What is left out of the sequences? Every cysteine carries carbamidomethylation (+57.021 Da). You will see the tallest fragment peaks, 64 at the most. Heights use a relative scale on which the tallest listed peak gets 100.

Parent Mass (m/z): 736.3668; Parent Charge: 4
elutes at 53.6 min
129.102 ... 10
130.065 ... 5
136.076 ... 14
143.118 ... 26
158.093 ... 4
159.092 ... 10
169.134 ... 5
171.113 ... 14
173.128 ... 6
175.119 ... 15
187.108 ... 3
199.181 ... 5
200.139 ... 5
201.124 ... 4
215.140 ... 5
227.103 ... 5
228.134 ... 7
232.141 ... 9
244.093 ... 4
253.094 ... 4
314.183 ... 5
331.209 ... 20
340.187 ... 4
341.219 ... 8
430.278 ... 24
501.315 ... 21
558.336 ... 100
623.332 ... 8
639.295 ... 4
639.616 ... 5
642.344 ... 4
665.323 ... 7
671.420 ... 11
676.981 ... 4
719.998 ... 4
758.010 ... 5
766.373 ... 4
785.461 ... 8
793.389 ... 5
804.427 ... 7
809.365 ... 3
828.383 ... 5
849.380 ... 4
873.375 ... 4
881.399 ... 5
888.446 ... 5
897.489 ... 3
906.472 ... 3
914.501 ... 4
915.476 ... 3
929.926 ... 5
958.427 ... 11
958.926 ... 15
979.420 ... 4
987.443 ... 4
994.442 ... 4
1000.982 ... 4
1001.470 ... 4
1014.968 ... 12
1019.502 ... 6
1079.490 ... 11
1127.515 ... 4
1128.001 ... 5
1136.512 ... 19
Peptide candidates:
1) GLEN(deam)TLHDAKHWHDMELQ(deam)NLGAVVGR (confidence 80%)
2) GLEN(deam)TLHDAKHWHDMELQNLGAVVGR at M+1 (confidence 10%)
The extra dalton could be deamidation or an isotope peak.
Source protein: Phakinin (BFSP2, Q13515); Organism: Homo sapiens
Annotation, assuming the first:
129.102 ... 10 "?"
130.065 ... 5 "?"
136.076 ... 14 "?"
143.118 ... 26 "a2"
158.093 ... 4 "y1-NH3"
159.092 ... 10 "W immonium"
169.134 ... 5 "?"
171.113 ... 14 "b2"
173.128 ... 6 "?"
175.119 ... 15 "y1"
187.108 ... 3 "?"
199.181 ... 5 "?"
200.139 ... 5 "int(AK)"
201.124 ... 4 "?"
215.140 ... 5 "int(TL)"
227.103 ... 5 "?"
228.134 ... 7 "int(NL)"
232.141 ... 9 "y2"
244.093 ... 4 "int(Q(deam)N)"
253.094 ... 4 "int(HD)"
314.183 ... 5 "y3-NH3"
331.209 ... 20 "y3"
340.187 ... 4 "?"
341.219 ... 8 "int(LGAV)"
430.278 ... 24 "y4"
501.315 ... 21 "y5"
558.336 ... 100 "y6"
623.332 ... 8 "?"
639.295 ... 4 "?"
639.616 ... 5 "?"
642.344 ... 4 "?"
665.323 ... 7 "?"
671.420 ... 11 "y7"
676.981 ... 4 "b17³⁺"
719.998 ... 4 "b18³⁺"
758.010 ... 5 "b19³⁺"
766.373 ... 4 "b7"
785.461 ... 8 "y8"
793.389 ... 5 "?"
804.427 ... 7 "?"
809.365 ... 3 "?"
828.383 ... 5 "b14²⁺"
849.380 ... 4 "?"
873.375 ... 4 "?"
881.399 ... 5 "b8"
888.446 ... 5 "?"
897.489 ... 3 "y9-NH3"
906.472 ... 3 "?"
914.501 ... 4 "y9"
915.476 ... 3 "?"
929.926 ... 5 "?"
958.427 ... 11 "b16²⁺"
958.926 ... 15 "b16²⁺+i"
979.420 ... 4 "?"
987.443 ... 4 "?"
994.442 ... 4 "?"
1000.982 ... 4 "?"
1001.470 ... 4 "?"
1014.968 ... 12 "b17²⁺"
1019.502 ... 6 "?"
1079.490 ... 11 "b18²⁺"
1127.515 ... 4 "b19-H2O²⁺"
1128.001 ... 5 "b19-NH3²⁺"
1136.512 ... 19 "b19²⁺"

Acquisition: Sample source (organism): Homo sapiens. The study quantifies dehydroalanine and dehydrobutyrine modifications on human lens proteins as a function of donor age and age-related nuclear cataract. Lenses from donors of different age groups, with or without cataract, were dissected into regions and fractionated by solubility before label-free proteomics. Conditions of this sample: material: lens fiber cells; extract: urea-insoluble fraction; lens region: cortex. Digestion was done with trypsin. The mass spectrometer used was Q Exactive, with HCD as the fragmentation method.